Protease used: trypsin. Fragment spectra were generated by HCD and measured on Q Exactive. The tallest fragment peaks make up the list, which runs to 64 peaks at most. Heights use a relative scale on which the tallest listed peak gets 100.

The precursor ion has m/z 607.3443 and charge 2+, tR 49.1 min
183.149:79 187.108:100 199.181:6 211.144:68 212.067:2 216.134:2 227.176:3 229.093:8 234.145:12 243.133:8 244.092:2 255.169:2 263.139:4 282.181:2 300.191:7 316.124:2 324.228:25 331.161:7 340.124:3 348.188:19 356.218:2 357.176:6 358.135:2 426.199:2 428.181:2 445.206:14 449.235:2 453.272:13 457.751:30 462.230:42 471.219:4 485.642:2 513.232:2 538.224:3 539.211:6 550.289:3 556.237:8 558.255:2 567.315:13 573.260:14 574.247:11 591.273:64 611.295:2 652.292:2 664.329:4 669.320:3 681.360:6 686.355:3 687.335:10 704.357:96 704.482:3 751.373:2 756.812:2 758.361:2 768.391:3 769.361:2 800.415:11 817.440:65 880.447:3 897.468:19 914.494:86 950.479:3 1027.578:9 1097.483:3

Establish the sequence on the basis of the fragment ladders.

Precursor m/z = 607.3443, charge = 2+, neutral mass = 1212.674 Da.

Beginning at water plus a proton (19.018), read the y ions from the C-terminus:
y2 234.145: +215.127 = a gap that could be K + S
y3 348.188: +114.043 = N
y4 462.230: +114.042 = N
y5 591.273: +129.043 = E
y6 704.357: +113.084 = L/I
y7 817.440: +113.083 = L/I
y8 914.494: +97.054 = P
y9 1027.578: +113.084 = L/I
From the end of the y ladder to the whole peptide (MH+): 186.10 = a gap that could be S + V

Reading from the N-terminal end, the b series starts at a proton (1.007):
b2 187.108: +186.101 = a gap that could be S + V
b3 300.191: +113.083 = L/I

What the steps support is {186.101}LPLLENN{215.127}; they leave the rest open. I and L are not distinguished.

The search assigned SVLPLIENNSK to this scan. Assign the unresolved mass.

186.101: SV, 186.100 by calculation
215.127: SK, 215.127 by calculation
Total: 1212.671 Da calculated, 1212.674 Da from the precursor.

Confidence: 99%
Interpreted peaks: int. LP-CO 183.149, b2 187.108, int. LI-CO 199.181, int. LP 211.144, y2-H2O 216.134, int. LI 227.176, int. NN 229.093, y2 234.145, int. IE 243.133, int. EN 244.092, b3-H2O 282.181, b3 300.191, int. NNS 316.124, int. LPL 324.228, y3-NH3 331.161, int. ENN-H2O 340.124, y3 348.188, int. LIE 356.218, int. IEN 357.176, int. ENN 358.135, y4-NH3 445.206, y8-NH3++ 449.235, int. PLIE 453.272, y8++ 457.751, y4 462.230, int. IENN 471.219, int. PLIEN 567.315, y5-H2O 573.260, y5-NH3 574.247, y5 591.273, int. PLIENN 681.360, y6-NH3 687.335, y6 704.357, y7-NH3 800.415, y7 817.440, y8-NH3 897.468, y8 914.494, y9 1027.578